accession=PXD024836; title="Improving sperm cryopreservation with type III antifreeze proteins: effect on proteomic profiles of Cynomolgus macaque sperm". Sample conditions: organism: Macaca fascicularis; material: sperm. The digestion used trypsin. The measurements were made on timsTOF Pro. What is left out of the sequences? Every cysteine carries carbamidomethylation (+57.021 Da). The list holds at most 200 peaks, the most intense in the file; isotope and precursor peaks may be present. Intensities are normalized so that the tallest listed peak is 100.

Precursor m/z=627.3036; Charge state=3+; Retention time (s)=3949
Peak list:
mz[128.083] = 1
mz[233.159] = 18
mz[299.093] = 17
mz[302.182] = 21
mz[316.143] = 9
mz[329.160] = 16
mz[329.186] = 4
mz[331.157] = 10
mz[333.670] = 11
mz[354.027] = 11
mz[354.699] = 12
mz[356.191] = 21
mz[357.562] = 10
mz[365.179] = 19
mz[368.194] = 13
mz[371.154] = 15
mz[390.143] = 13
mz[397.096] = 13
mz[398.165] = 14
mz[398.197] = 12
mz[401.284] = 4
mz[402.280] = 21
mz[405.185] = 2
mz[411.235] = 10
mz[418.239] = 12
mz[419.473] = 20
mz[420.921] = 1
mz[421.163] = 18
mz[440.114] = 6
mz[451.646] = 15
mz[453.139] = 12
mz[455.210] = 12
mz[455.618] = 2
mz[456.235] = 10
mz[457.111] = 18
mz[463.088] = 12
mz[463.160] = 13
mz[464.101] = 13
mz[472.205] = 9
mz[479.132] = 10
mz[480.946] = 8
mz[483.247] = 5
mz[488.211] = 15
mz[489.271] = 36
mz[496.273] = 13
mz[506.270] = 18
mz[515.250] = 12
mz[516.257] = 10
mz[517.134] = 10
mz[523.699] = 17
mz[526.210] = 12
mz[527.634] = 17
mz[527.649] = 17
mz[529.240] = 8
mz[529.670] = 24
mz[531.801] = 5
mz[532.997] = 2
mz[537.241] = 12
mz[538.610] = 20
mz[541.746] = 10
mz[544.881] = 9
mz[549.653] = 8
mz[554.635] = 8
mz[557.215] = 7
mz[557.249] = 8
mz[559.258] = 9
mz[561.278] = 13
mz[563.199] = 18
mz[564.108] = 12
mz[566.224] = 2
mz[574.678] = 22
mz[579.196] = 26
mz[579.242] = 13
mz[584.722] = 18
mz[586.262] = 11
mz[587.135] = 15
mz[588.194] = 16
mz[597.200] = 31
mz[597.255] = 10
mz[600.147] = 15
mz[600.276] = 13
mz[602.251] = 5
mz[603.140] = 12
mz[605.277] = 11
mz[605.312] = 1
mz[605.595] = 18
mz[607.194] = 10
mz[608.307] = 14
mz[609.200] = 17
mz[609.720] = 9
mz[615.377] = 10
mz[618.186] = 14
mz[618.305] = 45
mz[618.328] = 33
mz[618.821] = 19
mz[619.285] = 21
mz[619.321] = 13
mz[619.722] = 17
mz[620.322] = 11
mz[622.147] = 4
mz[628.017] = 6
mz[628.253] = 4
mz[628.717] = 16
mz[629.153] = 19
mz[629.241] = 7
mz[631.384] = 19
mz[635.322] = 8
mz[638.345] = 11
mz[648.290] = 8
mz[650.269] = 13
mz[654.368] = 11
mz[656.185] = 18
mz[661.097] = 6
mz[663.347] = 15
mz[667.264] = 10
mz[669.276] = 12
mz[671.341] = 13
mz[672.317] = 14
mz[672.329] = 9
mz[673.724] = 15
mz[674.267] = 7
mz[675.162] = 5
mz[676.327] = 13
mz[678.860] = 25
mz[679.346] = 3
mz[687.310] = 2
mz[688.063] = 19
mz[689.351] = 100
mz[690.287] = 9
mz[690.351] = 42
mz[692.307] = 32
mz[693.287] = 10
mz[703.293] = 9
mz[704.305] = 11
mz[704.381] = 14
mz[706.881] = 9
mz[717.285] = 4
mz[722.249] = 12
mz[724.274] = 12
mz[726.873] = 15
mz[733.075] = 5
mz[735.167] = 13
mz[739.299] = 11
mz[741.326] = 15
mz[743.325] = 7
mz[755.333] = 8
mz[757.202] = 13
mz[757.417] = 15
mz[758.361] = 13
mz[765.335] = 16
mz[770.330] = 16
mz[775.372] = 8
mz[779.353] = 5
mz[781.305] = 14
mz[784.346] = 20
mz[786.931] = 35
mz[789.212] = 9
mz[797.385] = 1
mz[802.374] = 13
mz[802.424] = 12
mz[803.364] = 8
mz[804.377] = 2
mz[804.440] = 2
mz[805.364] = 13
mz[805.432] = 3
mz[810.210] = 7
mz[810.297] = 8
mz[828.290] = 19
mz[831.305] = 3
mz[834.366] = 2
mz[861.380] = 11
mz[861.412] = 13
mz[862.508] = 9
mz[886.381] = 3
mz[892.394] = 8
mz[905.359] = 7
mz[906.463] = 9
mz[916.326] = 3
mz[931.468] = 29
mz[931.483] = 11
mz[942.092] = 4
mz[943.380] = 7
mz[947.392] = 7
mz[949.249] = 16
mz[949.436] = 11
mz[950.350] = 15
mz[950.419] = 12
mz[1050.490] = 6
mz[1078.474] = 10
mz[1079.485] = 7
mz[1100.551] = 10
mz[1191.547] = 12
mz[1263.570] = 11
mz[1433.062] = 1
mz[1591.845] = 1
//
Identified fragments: y4+ 418.24, y5+ 489.27, y6+ 618.33, y7+ 689.35, y8+ 802.42, y9+ 931.48, b5+ 559.26, b7+ 703.29, b8+ 802.37, b9+ 949.44, b10+ 1078.47, b11+ 1191.55, y7-H2O+ 671.34, y7-NH3+ 672.33, b8-H2O+ 784.35, a10+ 1050.49, y7+ isotope 690.35, b10+ isotope 1079.49
Candidates:
1. WLSDGSGVFEIAEASGVR: 90%
Monoisotopic mass: 1878.9112 Da; Share of listed intensity explained: 15%; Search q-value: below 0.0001; Residues whose order the peaks leave open: W1-G5, S6-G7, S15-R18